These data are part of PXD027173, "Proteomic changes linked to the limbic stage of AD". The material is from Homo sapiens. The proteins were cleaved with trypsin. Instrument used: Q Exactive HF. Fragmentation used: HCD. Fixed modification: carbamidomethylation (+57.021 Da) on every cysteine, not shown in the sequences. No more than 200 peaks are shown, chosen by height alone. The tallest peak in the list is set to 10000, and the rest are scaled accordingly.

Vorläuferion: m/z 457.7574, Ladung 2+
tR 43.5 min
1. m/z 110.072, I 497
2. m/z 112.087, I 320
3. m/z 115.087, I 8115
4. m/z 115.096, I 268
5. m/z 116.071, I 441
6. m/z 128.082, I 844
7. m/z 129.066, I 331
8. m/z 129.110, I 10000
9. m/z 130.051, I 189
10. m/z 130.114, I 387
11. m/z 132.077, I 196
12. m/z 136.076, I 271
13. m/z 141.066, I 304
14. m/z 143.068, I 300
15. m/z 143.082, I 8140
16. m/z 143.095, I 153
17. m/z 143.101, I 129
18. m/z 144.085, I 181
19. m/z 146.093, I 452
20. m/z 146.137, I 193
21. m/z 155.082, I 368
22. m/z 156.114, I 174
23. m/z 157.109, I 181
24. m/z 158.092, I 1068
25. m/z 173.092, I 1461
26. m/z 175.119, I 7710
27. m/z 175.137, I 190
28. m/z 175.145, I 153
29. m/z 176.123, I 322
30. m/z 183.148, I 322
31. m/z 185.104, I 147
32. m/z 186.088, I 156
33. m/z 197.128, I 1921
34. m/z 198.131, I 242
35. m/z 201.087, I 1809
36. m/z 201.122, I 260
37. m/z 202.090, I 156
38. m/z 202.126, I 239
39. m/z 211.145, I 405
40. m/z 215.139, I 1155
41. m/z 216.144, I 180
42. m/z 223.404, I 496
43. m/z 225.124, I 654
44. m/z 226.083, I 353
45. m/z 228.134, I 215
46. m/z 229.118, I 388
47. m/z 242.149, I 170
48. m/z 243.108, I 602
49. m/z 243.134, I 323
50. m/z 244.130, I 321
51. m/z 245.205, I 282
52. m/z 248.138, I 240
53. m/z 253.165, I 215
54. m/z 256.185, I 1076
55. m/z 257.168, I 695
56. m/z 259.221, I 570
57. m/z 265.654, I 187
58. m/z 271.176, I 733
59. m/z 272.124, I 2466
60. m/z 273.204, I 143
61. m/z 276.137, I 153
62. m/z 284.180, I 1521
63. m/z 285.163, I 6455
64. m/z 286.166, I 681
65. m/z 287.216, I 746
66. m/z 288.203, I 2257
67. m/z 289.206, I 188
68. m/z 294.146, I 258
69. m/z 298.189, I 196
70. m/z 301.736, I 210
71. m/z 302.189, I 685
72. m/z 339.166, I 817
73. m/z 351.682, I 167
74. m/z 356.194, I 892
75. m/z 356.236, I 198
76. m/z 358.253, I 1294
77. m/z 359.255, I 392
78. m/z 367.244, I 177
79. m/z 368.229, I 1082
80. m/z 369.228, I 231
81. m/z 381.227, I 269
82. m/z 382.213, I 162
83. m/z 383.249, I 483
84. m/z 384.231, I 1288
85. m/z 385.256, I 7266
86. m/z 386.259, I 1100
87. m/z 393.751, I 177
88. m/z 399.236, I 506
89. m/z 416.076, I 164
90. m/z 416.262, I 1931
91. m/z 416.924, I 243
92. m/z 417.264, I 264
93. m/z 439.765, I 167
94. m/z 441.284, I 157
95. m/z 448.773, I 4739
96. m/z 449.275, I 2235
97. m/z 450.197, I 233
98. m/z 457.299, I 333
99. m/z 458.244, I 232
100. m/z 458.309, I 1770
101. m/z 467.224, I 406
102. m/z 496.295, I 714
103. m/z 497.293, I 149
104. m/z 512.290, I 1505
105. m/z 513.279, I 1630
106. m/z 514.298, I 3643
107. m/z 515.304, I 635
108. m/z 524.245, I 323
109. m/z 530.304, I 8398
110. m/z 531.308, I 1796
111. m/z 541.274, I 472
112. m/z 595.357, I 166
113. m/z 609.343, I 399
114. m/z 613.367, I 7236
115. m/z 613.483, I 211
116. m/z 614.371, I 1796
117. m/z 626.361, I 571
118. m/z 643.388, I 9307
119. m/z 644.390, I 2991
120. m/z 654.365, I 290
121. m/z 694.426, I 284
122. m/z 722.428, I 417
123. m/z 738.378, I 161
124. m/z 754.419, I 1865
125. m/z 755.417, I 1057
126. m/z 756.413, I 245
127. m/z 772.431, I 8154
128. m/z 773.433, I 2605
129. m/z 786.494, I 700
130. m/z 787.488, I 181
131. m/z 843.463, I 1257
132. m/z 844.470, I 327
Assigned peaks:
175.119	y1
288.203	y2
416.262	y3
530.304	y4
265.654	y4²⁺
643.388	y5
772.431	y6
843.463	y7
143.082	b2
272.124	b3
157.109	y1-H2O
158.092	y1-NH3
271.176	y2-NH3
399.236	y3-NH3
512.290	y4-H2O
513.279	y4-NH3
626.361	y5-NH3
754.419	y6-H2O
115.087	a2
244.130	a3
173.092	AE-CO internal
201.087	AE internal
215.139	EL-CO internal
225.124	EL-H2O internal
228.134	LN internal
242.149	QL internal
243.108	NQ internal
243.134	EL internal
356.194	LNQ internal
112.087	imm(R-NH3)
144.085	b2 M+1
176.123	y1 M+1
202.090	AE internal M+1
216.144	EL-CO internal M+1
289.206	y2 M+1
417.264	y3 M+1
531.308	y4 M+1
644.390	y5 M+1
755.417	y6-H2O M+1
773.433	y6 M+1
844.470	y7 M+1
Proposed sequence: AAELNQLR
Posterior probability: 99%
Modifications: none
Formula: C38H67N13O13
Calculated monoisotopic mass: 913.4981 Da
Mass error: +2.3 ppm
Cleavages seen: 7 of 7
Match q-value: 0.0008
From protein: Glial fibrillary acidic protein (GFAP, P14136)
Protein positions: 98-105
Organism: Homo sapiens